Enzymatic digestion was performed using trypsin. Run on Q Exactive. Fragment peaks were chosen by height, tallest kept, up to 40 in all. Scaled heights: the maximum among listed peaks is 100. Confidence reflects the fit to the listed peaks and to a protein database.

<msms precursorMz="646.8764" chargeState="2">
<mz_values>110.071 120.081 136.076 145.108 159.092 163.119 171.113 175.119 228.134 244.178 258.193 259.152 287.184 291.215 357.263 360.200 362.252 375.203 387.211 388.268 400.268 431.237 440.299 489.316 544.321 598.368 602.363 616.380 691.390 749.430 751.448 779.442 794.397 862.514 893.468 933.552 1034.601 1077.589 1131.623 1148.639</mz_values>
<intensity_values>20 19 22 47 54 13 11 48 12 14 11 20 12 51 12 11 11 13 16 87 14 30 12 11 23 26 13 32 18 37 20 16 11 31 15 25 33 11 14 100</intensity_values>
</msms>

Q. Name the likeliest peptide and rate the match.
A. (itraq4)-NTAIFINISR
Assignment confidence: 0.99
Other contenders: nothing close

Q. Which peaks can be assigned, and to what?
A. y(1) (175.12), whole tag (145.11), y(6) (749.43), y(9) (1034.60), y(7) (862.51), b(3) (431.24), y(8) (933.55), b(4) (544.32), b(1) (259.15), imm. F (120.08), b(5) (691.39), int(FIN) (375.20), y(5) (602.36), b(2) (360.20)

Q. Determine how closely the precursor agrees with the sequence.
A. Referenced to the computed m/z of 646.8758, the error is +0.9 ppm.

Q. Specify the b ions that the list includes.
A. b1, b2, b3, b4 and b5.

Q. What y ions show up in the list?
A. y1, y5, y6, y7, y8 and y9.

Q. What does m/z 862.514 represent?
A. mz=862.514; ion=y(7); description=the last 7 residues (IFINISR), charge 1+